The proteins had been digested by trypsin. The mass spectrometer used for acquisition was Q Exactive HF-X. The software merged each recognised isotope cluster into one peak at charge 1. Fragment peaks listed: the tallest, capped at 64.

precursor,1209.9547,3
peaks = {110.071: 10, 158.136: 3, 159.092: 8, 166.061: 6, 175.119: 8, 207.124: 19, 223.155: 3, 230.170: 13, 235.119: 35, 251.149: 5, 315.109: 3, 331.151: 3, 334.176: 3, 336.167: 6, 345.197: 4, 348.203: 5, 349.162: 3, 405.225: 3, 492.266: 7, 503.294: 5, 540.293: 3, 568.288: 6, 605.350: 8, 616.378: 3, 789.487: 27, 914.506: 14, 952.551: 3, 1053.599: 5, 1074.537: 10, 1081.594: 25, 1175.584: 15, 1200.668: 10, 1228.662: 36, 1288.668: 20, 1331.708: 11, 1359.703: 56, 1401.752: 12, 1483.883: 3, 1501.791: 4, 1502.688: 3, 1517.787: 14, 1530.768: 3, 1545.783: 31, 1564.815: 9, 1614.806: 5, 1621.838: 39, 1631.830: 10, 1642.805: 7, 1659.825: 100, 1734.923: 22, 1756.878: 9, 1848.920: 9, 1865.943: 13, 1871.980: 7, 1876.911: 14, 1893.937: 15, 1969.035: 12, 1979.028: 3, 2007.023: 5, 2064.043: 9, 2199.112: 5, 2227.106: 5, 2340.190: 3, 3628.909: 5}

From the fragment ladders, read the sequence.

The precursor ion at m/z 1209.9547 carries charge 3+, so its neutral mass is 3626.842 Da.

y series, read from the C-terminus, beginning at water plus a proton (19.018):
y1 175.119: +156.101 = R
y(n) 503.294: +328.175 = a gap of unknown composition
y(n) 616.378: +113.084 = L/I
y(n) 914.506: +298.128 = a gap of unknown composition
y(n) 1074.537: +160.031 = C(+57.02)
y(n) 1175.584: +101.047 = T
y(n) 1288.668: +113.084 = L/I
y(n) 1401.752: +113.084 = L/I
y(n) 1564.815: +163.063 = Y
y(n) 1621.838: +57.023 = G
y(n) 1734.923: +113.085 = L/I
y(n) 1871.980: +137.057 = H
y(n) 1969.035: +97.055 = P
MH+ - last y ion: 1658.81 = a gap of unknown composition

b ladder from the N-terminus, baseline proton = 1.007:
b(n) 789.487: +788.480 = a gap of unknown composition
b(n) 952.551: +163.064 = Y
b(n) 1081.594: +129.043 = E
b(n) 1228.662: +147.068 = F
b(n) 1359.703: +131.041 = M
b(n) 1545.783: +186.080 = W
b(n) 1659.825: +114.042 = N
b(n) 1756.878: +97.053 = P
b(n) 1893.937: +137.059 = H
b(n) 2007.023: +113.086 = L/I
b(n) 2064.043: +57.020 = G
b(n) 2227.106: +163.063 = Y
b(n) 2340.190: +113.084 = L/I

From these steps alone: (788.480 Da)YEFMWNPHLGYLLTC(cam)(298.128 Da)L(328.175 Da)R. Any L could be I.

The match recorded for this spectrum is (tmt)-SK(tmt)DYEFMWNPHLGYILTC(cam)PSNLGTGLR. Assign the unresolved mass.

(tmt)-SK(tmt)D weighs 788.480, for the gap of 788.480.
PSN weighs 298.128, for the gap of 298.128.
GTGL weighs 328.175, for the gap of 328.175.
The whole peptide comes to 3626.842 Da, against 3626.842 measured.

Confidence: 99%
Annotation: 110.071 is imm. H | 159.092 is imm. W | 175.119 is y1 | 207.124 is internal-PH-CO | 223.155 is internal-HL-CO | 230.170 is tag ion | 235.119 is internal-PH | 251.149 is internal-HL | 334.176 is internal-LGY | 348.203 is internal-PHL | 349.162 is internal-NPH | 405.225 is internal-PHLG | 503.294 is y5 | 568.288 is internal-PHLGY | 616.378 is y6 | 789.487 is b3 | 914.506 is y9 | 952.551 is b4 | 1053.599 is a5 | 1074.537 is y10 | 1081.594 is b5 | 1175.584 is y11 | 1200.668 is a6 | 1228.662 is b6 | 1288.668 is y12 | 1331.708 is a7 | 1359.703 is b7 | 1401.752 is y13 | 1517.787 is a8 | 1545.783 is b8 | 1564.815 is y14 | 1621.838 is y15 | 1631.830 is a9 | 1642.805 is b9-NH3 | 1659.825 is b9 | 1734.923 is y16 | 1756.878 is b10 | 1865.943 is a11 | 1871.980 is y17 | 1876.911 is b11-NH3 | 1893.937 is b11 | 1969.035 is y18 | 1979.028 is a12 | 2007.023 is b12 | 2064.043 is b13 | 2199.112 is a14 | 2227.106 is b14 | 2340.190 is b15